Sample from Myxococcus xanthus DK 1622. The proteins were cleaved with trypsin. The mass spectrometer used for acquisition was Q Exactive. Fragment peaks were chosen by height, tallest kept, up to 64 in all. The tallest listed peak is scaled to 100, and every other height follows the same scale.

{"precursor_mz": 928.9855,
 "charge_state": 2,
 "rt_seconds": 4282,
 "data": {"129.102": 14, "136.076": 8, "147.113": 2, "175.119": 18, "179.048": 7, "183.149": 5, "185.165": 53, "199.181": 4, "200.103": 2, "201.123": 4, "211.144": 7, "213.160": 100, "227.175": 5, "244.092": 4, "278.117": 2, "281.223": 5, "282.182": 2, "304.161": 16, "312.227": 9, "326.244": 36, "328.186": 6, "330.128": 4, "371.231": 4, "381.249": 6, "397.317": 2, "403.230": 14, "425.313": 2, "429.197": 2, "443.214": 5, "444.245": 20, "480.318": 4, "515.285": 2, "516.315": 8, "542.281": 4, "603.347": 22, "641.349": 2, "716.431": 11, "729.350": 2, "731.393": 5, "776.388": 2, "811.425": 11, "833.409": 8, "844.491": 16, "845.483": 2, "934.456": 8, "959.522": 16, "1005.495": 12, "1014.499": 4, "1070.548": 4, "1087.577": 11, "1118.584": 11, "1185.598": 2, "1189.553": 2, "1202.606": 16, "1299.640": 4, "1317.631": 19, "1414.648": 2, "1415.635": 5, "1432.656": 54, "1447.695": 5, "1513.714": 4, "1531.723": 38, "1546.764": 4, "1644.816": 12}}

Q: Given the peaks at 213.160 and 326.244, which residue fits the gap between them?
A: The distance between the peaks is 113.084, which fits the residue mass of leucine or isoleucine (L/I), 113.084.

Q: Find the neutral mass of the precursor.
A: Subtract 1.00728 from the m/z and multiply the result by 2: 1855.956 Da.

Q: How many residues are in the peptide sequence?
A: The peptide is 16 residues long.

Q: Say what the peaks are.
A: 175.119 is y1 +R | 304.161 is y2 +E | 403.230 is y3 +V | 516.315 is y4 +L | 603.347 is y5 +S | 716.431 is y6 +L | 844.491 is y7 +Q | 959.522 is y8 +D | 1087.577 is y9 +Q | 1202.606 is y10 +D | 1317.631 is y11 +D | 1432.656 is y12 +D | 1531.723 is y13 +V | 1644.816 is y14 +I | 213.160 is b2 +VL | 326.244 is b3 +I | 425.313 is b4 +V | 1070.548 is y9-17 | 1414.648 is y12-18 | 1415.635 is y12-17 | 1513.714 is y13-18 | 185.165 is a2 | 397.317 is a4 | 199.181 is internal-LI-28 | 201.123 is internal-LS | 227.175 is internal-LI | 244.092 is internal-DQ | 328.186 is internal-IVD | 330.128 is internal-VDD | 443.214 is internal-IVDD

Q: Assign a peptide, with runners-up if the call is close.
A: VLIVDDDQDQLSLVER
Estimated probability: 0.99
Another precursor seems to contribute: VLVVDDVLATGGTAEATAR [z=2] - 312.227 is b3 | 641.349 is b6 | 776.388 is y8 | 833.409 is y9 | 934.456 is y10 | 1005.495 is y11 | 1118.584 is y12 | 1546.764 is y16